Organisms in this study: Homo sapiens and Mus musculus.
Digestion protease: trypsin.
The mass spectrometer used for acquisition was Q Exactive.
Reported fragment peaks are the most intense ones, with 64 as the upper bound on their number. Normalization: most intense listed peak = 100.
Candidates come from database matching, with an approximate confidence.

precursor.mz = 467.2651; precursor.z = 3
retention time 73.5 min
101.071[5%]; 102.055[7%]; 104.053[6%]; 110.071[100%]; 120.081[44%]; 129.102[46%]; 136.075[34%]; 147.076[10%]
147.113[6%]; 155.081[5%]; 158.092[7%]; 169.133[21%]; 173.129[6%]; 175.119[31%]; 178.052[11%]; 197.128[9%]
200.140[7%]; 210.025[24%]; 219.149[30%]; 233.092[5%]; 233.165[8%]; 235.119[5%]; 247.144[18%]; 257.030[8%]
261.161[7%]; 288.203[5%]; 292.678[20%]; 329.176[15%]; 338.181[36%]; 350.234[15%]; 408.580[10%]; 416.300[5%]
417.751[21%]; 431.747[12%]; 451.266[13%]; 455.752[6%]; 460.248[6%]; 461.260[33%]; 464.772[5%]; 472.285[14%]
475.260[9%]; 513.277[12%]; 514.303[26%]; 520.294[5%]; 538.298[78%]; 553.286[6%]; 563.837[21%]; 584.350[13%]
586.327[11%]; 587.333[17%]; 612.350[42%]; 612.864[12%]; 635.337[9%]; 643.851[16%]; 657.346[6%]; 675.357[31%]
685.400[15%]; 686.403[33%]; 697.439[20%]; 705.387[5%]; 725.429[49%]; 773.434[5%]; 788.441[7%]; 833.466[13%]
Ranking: {"INREVLHSYLR": "confident, 99%"}
Molecular formula: C62H102N20O17 | Theoretical neutral mass: 1398.7732 Da | Precursor mass error: +0.2 ppm | Bonds covered: 8 of 10 | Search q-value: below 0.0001 | Protein: Mitochondrial-processing peptidase subunit alpha (PMPCA, Q10713) | Protein positions: 233-243 | Organism: Homo sapiens | Measured neutral mass: 1398.773 Da | Order taken from the database: N2-E4
Peak assignments: 102.055 is immonium E, 110.071 is immonium H, 136.075 is immonium Y, 158.092 is y1-NH3+, 175.119 is y1+, 200.140 is a2+, 288.203 is y2+, 329.176 is y5-H2O++, 338.181 is y5++, 431.747 is b7++, 451.266 is y3+, 461.260 is parent-H2O+++, 475.260 is b8++, 513.277 is b4+, 538.298 is y4+, 584.350 is a5+, 612.350 is b5+, 635.337 is y10-NH3++, 643.851 is y10++, 657.346 is y5-H2O+, 675.357 is y5+, 697.439 is a6+, 725.429 is b6+, 788.441 is y6+